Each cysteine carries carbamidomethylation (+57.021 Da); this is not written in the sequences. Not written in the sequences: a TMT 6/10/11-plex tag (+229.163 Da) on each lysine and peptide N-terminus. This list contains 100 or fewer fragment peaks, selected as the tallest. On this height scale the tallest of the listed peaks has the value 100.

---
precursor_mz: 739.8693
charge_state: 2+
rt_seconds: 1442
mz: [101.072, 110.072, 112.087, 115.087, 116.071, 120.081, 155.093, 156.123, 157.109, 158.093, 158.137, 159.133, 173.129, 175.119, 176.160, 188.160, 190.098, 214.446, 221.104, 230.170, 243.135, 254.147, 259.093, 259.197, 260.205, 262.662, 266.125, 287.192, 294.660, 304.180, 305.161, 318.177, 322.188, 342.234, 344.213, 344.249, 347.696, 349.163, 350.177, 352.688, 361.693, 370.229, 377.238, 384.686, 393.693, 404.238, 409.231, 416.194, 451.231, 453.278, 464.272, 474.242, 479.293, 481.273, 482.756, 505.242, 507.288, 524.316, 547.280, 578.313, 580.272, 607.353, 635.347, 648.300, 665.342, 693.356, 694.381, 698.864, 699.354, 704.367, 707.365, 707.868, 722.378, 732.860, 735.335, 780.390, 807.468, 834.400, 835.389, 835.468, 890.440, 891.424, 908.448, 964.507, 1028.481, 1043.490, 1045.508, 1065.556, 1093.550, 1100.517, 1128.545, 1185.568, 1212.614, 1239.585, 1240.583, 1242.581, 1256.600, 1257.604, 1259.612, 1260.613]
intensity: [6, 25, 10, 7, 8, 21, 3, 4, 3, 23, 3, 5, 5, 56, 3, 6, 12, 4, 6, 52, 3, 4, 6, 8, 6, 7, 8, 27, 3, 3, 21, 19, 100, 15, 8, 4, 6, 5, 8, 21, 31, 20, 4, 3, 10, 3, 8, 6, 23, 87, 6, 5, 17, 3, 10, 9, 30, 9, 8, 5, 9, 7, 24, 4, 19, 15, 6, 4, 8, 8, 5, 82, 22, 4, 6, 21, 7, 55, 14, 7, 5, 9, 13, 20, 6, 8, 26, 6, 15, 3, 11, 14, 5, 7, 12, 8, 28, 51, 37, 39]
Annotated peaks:
y1+ +R: 175.119
y2+ +F: 322.188
y3+ +E: 451.231
y4+ +E: 580.272
y5+ +I: 693.356
y6+ +S: 780.390
y7+ +Q: 908.448
y8+ +H: 1045.508
b1+ +G: 287.192
b5++: 393.693
y1-H2O+: 157.109
y1-NH3+: 158.093
y2-H2O+: 304.180
y2-NH3+: 305.161
y7-H2O+: 890.440
y7-NH3+: 891.424
y8-NH3+: 1028.481
y9-CH4SO+: 1128.545
b2-CH4SO+: 370.229
b3-CH4SO+: 507.288
b4-CH4SO+: 635.347
b5-CH4SO+: 722.378
b5-H2O++: 384.686
b6-CH4SO+: 835.468
b7-CH4SO+: 964.507
b8-CH4SO+: 1093.550
a1+: 259.197
p-CH4SO++: 707.868
immonium Q: 101.072
immonium H: 110.072
immonium R-NH3: 112.087
immonium F: 120.081
cleaved tag: 230.170
Peptide: GM[Oxidation]HQSIEEFR
How sure: near certain, 99%
Modified residues: oxidation on M2 | Calculated monoisotopic mass: 1477.7187 Da | Mass error: +3.6 ppm | Bonds covered: 9 of 9 | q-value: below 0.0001 | Neutral mass: 1477.724 Da | Stretches of unproven order: none

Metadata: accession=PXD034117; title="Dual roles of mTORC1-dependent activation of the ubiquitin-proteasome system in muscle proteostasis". Sample source (organism): Mus musculus. Experimental condition: material: skeletal muscle. The protease here was trypsin. The instrument in this experiment was Q Exactive HF.